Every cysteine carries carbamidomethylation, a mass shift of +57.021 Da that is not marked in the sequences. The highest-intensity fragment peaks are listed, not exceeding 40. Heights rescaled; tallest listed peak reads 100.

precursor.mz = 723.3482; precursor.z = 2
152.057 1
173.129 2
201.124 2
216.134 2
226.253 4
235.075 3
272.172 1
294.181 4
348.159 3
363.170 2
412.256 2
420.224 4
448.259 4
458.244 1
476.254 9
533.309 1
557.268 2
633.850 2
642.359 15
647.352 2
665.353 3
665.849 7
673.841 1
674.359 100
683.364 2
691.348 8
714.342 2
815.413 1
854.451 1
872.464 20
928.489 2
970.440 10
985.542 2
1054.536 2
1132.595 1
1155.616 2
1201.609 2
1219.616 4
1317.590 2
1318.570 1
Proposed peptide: KSM(ox)IPQNLGS(ph)FK
Reliability: very high
Modified residues: oxidation on M3 and phosphorylation on S10
Theoretical neutral mass: 1444.6786 Da
Matched intensity: 80%
Bonds covered: 7 of 11
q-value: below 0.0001
Observed mass: 1444.682 Da
What each peak is:
mz,ion
216.134,b2
235.075,internal SM(ox)
294.181,y2
348.159,internal SM(ox)I
363.170,b3
412.256,b4-CH4SO
420.224,y4-H3PO4
448.259,a4
458.244,b4-H2O
476.254,b4
533.309,y5-H3PO4
647.352,y6-H3PO4
674.359,p-H3PO4^2
691.348,p-CH4SO^2
714.342,p-H2O^2
815.413,b7
872.464,y8-H3PO4
928.489,b8
970.440,y8
985.542,y9-H3PO4
1054.536,b10-H3PO4
1201.609,b11-H3PO4
1219.616,y11-H3PO4
1317.590,y11

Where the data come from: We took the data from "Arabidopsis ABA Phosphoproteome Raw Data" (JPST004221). The sample was prepared from Arabidopsis thaliana. Sample conditions: strain: Col-0; genotype: wild type; material: shoot; treatment: abscisic acid (ABA); dose: 50 µM; time: 90 min; extract: phosphopeptide enrichment (HAMMOC). Protease: trypsin. MS2 spectra: HCD, acquired on Q Exactive.